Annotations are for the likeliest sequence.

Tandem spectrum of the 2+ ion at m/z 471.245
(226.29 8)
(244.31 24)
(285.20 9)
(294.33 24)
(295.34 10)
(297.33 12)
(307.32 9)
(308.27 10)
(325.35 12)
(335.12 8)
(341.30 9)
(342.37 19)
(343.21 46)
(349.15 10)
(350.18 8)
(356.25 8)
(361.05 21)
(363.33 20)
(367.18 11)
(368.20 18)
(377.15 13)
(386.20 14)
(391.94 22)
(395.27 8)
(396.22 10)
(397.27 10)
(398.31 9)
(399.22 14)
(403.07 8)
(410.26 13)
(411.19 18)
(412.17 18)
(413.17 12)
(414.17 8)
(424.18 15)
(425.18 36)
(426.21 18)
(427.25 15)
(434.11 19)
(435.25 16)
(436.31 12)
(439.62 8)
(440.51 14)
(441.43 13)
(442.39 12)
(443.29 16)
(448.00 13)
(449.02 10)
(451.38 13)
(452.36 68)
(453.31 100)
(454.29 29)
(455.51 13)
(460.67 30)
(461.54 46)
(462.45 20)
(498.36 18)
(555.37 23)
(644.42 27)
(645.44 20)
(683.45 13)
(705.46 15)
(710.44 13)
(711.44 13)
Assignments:
- 434.11: y3
- 705.46: y6
- 308.27: b3
Candidate peptides: {"HVAEAIC[+71.0371]K": "20%", "SAVQGPPER selected as M+1": "20%", "other": "60%"}
Another sequence also explains some of the peaks.
Observed mass: 940.475 Da

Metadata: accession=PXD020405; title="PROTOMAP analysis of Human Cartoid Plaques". Source species: Homo sapiens. Experimental condition: material: carotid atherosclerotic plaque tissue; clinical group: carotid atherosclerosis; method: SDS-PAGE in-gel tryptic digest, label-free LC-MS/MS; fraction: gel band 1. Cleavage enzyme: trypsin. Peptide fragmentation: CID. Fragment tolerance: 0.5 m/z.